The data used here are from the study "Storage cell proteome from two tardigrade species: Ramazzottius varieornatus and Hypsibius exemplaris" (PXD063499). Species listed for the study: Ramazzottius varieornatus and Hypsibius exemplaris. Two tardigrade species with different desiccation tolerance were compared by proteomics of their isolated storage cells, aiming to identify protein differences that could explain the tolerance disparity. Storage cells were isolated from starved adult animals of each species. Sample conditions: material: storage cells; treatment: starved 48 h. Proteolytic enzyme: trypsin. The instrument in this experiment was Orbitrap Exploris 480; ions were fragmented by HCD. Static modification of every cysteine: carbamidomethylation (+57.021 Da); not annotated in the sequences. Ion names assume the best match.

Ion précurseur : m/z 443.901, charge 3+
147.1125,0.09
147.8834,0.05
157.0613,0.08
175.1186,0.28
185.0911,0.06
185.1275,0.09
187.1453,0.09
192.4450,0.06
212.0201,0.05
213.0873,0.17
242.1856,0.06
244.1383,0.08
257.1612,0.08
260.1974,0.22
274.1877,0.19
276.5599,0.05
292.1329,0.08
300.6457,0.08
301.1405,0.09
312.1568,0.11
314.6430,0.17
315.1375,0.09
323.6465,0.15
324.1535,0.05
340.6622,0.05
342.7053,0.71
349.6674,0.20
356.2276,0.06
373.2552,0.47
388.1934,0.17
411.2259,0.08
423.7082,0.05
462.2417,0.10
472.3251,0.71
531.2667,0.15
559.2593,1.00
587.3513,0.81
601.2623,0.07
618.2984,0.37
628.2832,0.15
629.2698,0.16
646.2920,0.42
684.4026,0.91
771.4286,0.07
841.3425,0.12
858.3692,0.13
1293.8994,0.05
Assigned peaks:
| m/z | ion |
|---|---|
| 175.12 | y_1 +R |
| 274.19 | y_2 +V |
| 373.26 | y_3 +V |
| 472.33 | y_4 +V |
| 587.35 | y_5 +D |
| 684.40 | y_6 +P |
| 342.71 | y_6^2 |
| 771.43 | y_7 +S |
| 244.14 | b_2 +RS |
| 388.19 | b_4 +SG |
| 559.26 | b_6 +GN |
| 646.29 | b_7 +S |
| 323.65 | b_7^2 |
| 858.37 | b_9 +PD |
| 257.16 | y_2-NH3 |
| 356.23 | y_3-NH3 |
| 628.28 | b_7-H2O |
| 629.27 | b_7-NH3 |
| 314.64 | b_7-H2O^2 |
| 315.14 | b_7-NH3^2 |
| 841.34 | b_9-NH3 |
| 531.27 | a_6 |
| 618.30 | a_7 |
| 185.09 | internal SP |
| 213.09 | internal PD |
| 312.16 | internal PDV |
| 411.23 | internal PDVV |
Sequence: RSSGGNSPDVVVR
Posterior probability: 99%
PTMs: none; Intensity explained: 83%; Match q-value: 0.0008; Protein's organism: Ramazzottius varieornatus; Measured neutral mass: 1328.681 Da; Order not shown by the fragments: R1-S2, S3-G4, G5-N6